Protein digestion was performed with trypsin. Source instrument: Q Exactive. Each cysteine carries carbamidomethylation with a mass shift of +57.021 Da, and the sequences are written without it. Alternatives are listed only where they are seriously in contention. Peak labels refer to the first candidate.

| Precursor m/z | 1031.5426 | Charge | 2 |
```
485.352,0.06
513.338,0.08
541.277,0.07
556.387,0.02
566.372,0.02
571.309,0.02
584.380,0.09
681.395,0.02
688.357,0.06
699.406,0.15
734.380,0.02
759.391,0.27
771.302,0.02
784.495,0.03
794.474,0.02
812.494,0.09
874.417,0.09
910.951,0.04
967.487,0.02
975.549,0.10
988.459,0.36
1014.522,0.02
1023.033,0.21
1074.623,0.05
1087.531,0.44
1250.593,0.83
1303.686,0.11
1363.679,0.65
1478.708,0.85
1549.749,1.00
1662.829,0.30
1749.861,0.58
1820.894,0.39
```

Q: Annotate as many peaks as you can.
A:
| m/z | ion |
|---|---|
| 688.36 | y6 |
| 759.39 | y7 +A |
| 874.42 | y8 +D |
| 988.46 | y9 +N |
| 1087.53 | y10 +V |
| 1250.59 | y11 +Y |
| 1363.68 | y12 +L |
| 1478.71 | y13 +D |
| 1549.75 | y14 +A |
| 1662.83 | y15 +L |
| 1749.86 | y16 +S |
| 1820.89 | y17 +A |
| 910.95 | y17^2+ |
| 967.49 | y18^2+ +L |
| 513.34 | b5 |
| 584.38 | b6 +A |
| 699.41 | b7 +D |
| 812.49 | b8 +L |
| 975.55 | b9 +Y |
| 1074.62 | b10 +V |
| 1303.69 | b12 +ND |
| 566.37 | b6-H2O |
| 681.40 | b7-H2O |
| 794.47 | b8-H2O |
| 784.50 | a8 |
| 1023.03 | precursor-NH3^2+ |

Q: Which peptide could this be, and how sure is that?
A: KLASLADLYVNDAFGTAHR, 0.99

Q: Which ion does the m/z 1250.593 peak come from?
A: That's y11 at m/z 1250.593, in other words the last 11 residues (YVNDAFGTAHR), charge 1+.

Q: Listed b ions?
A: b5, b6, b7, b8, b9, b10 and b12.